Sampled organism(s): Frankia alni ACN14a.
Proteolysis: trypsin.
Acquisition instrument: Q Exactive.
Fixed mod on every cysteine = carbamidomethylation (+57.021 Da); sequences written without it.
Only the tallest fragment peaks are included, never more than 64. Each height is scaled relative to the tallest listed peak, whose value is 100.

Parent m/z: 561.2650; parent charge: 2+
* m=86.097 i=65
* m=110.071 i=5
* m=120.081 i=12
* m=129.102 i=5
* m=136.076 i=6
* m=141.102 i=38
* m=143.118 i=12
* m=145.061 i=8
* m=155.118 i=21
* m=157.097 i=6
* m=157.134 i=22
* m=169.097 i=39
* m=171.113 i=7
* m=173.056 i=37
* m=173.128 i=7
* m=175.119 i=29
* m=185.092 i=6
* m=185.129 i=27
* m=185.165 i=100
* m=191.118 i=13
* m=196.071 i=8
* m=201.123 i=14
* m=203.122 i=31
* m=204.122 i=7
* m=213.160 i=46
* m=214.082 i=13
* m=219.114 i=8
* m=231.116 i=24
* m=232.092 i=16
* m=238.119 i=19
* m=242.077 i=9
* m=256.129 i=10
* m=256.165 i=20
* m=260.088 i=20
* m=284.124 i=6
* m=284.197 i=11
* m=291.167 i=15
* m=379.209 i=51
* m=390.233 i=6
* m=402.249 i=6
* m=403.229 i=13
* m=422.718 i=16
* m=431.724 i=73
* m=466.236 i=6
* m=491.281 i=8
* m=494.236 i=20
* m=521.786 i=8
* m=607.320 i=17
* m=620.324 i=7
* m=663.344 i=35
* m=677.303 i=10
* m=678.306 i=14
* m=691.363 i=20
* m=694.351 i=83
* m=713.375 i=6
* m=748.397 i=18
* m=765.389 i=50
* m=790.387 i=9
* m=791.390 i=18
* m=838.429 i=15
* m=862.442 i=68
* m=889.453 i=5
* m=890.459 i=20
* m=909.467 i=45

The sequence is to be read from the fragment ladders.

Precursor neutral mass is 1120.515 Da (m/z 561.2650, charge state 2+).

The y-ion series, read from the C-terminus, with a start of 19.018 (water plus a proton):
y1 175.119: +156.101 = R
y3 379.209: +204.090 = possibly F + G (order not shown)
y4 494.236: +115.027 = D
y5 607.320: +113.084 = L/I
y6 694.351: +87.031 = S
y7 765.389: +71.038 = A
y8 862.442: +97.053 = P
Subtract the last y ion from the whole peptide (MH+): 259.08 = possibly C(+57.02) + V, or M + Q (order not shown)

b-ion series, N-terminus onward, starting at 1.007 (a proton):
b2 173.056: +172.049 = possibly D + G (order not shown)
b3 260.088: +87.032 = S

Together the steps give [172.049 Da]SPASLD[204.090 Da]R, with each open stretch written as its mass. L = Leu or Ile.

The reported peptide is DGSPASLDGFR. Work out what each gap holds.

DG accounts for the 172.049 gap (calc. 172.048).
GF accounts for the 204.090 gap (calc. 204.090).
The peptide's calculated mass is 1120.515 Da.

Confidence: 99%
Annotation:
86.10 → Imm-L/I
120.08 → Imm-F
141.10 → PA-CO internal
145.06 → a2
157.10 → SP-CO internal
169.10 → PA internal
173.06 → b2
173.13 → SL-CO internal
175.12 → y1
185.09 → SP internal
201.12 → SL internal
232.09 → a3
238.12 → SPA-H2O internal
242.08 → b3-H2O
256.13 → SPA internal
260.09 → b3
379.21 → y3
422.72 → y8-H2O++
431.72 → y8++
466.24 → y9-H2O++
494.24 → y4
607.32 → y5
694.35 → y6
765.39 → y7
862.44 → y8